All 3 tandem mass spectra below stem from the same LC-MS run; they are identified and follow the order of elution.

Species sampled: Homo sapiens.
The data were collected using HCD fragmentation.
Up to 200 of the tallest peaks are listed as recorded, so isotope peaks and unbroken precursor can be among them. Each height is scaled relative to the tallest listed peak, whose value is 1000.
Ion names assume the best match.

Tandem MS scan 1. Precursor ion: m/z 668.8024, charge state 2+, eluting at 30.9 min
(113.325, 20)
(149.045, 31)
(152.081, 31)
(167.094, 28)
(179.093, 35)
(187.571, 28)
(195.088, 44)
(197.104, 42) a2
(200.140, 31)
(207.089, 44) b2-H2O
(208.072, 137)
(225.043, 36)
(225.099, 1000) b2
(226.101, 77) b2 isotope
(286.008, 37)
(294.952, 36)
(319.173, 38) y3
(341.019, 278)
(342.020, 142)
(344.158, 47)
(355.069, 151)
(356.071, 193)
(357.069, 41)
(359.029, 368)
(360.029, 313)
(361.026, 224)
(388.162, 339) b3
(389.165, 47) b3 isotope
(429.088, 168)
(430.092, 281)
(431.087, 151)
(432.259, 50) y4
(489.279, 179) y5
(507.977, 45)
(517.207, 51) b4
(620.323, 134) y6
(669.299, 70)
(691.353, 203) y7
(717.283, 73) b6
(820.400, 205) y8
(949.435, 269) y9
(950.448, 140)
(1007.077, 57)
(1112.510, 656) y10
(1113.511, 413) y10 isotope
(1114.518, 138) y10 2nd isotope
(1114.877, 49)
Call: SHYEEAMGLSGR
Posterior probability: 99%
Intensity explained: 55%
Bonds covered: 8 of 11
Source protein: NFATC2-interacting protein (NFATC2IP, Q8NCF5)
Species: Homo sapiens
Order not shown by the fragments: S1-H2, S10-R12

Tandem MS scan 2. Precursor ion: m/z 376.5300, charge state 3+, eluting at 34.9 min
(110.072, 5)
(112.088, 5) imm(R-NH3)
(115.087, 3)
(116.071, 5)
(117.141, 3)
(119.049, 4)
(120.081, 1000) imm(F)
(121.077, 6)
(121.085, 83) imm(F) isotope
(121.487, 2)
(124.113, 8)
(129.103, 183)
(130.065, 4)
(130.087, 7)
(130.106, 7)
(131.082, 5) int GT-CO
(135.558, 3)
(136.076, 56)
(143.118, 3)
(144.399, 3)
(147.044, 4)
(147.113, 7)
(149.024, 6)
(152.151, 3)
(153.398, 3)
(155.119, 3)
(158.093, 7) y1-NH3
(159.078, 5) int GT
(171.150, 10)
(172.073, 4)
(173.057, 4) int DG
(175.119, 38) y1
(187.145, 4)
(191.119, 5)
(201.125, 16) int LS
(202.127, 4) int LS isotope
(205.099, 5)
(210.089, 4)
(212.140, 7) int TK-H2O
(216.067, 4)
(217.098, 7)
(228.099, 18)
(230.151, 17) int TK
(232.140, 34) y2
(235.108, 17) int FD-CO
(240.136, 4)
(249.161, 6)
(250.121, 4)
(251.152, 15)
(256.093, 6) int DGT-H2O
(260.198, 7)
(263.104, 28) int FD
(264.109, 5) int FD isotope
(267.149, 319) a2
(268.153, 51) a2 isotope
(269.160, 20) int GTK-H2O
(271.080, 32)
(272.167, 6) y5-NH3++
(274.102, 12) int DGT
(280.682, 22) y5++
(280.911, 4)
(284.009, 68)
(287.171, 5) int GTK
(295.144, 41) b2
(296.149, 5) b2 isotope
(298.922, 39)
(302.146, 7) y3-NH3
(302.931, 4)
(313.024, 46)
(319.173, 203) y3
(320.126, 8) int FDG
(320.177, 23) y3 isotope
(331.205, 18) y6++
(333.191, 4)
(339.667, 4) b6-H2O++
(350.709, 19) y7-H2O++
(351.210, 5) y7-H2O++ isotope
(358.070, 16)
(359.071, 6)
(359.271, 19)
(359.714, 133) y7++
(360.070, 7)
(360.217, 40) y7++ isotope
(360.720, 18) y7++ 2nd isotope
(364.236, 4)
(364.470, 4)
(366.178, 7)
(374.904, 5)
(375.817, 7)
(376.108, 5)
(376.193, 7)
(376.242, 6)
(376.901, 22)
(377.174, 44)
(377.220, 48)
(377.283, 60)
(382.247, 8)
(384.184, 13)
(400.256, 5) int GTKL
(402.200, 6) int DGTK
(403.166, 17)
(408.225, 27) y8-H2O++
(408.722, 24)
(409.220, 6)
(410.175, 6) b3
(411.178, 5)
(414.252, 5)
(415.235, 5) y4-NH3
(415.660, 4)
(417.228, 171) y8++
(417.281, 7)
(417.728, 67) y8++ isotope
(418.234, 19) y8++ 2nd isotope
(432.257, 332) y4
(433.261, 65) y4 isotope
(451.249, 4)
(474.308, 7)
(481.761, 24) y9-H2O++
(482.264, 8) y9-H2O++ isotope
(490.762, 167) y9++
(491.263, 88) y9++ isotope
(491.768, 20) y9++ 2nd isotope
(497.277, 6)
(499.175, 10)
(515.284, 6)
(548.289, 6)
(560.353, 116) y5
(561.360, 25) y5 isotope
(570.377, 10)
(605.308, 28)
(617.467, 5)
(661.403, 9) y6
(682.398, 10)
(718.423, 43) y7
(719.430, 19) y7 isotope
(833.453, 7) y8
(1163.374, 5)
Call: FFDGTKLSGR
Posterior probability: 90%
Intensity explained: 76%
Bonds covered: 9 of 9
Source protein: NFATC2-interacting protein (NFATC2IP, Q8NCF5)
Species: Homo sapiens
Order not shown by the fragments: none

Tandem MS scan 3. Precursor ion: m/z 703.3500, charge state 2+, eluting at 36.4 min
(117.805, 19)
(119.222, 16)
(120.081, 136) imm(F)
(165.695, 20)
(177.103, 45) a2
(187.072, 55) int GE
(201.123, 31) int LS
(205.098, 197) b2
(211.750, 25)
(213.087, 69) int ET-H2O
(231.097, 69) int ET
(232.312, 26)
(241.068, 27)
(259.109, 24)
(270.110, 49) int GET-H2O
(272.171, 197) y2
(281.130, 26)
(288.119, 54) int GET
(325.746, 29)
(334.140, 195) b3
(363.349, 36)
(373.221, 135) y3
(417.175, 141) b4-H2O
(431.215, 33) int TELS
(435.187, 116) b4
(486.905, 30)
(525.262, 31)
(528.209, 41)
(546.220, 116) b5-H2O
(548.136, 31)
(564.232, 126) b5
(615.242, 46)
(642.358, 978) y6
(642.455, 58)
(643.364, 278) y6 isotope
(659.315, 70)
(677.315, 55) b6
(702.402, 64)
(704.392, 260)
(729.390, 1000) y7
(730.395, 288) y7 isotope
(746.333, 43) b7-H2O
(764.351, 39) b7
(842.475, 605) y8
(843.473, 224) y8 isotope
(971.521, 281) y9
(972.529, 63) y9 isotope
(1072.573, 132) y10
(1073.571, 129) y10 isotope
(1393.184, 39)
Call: FGETELSPTATPR
Posterior probability: 99%
Intensity explained: 86%
Bonds covered: 8 of 12
Source protein: NFATC2-interacting protein (NFATC2IP, Q8NCF5)
Species: Homo sapiens
Order not shown by the fragments: F1-G2, P8-A10, P12-R13